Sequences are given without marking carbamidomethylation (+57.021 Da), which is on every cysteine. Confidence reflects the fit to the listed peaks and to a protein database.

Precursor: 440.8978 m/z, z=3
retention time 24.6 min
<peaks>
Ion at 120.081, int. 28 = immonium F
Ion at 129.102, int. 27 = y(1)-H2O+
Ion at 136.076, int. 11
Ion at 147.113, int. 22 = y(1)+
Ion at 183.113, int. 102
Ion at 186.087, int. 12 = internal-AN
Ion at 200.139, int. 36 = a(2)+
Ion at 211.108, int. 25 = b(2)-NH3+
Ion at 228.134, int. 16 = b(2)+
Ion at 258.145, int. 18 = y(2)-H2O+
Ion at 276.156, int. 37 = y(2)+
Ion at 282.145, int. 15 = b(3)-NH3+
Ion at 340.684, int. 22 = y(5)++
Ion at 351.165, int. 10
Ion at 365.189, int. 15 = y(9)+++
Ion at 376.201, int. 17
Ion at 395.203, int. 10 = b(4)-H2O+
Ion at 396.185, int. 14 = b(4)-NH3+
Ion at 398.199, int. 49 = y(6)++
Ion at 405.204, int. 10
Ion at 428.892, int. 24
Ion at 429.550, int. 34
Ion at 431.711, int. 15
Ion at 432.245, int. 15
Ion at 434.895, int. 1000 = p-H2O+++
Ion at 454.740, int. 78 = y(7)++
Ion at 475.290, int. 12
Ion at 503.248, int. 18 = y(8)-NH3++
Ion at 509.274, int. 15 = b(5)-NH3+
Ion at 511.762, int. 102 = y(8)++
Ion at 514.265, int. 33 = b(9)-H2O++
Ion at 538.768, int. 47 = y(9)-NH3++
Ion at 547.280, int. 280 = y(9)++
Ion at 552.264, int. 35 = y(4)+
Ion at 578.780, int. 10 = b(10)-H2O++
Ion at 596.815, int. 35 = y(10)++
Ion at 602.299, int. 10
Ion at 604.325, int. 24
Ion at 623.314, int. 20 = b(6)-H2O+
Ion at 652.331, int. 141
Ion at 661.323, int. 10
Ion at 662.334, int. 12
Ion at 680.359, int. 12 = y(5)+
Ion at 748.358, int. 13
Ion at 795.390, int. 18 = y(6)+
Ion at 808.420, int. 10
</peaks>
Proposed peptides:
#1 QVANIDKFEEK (prob. 99%)
Elemental formula: C58H93N15O20; Explained intensity: 81%; Observed mass: 1319.672 Da; Residues the ladder does not order: F8-E9

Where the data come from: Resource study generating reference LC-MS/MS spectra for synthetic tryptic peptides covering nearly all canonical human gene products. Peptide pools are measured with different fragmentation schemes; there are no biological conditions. Sample details: run type: standard. Ion dissociation was performed by HCD. Material: synthetic peptides.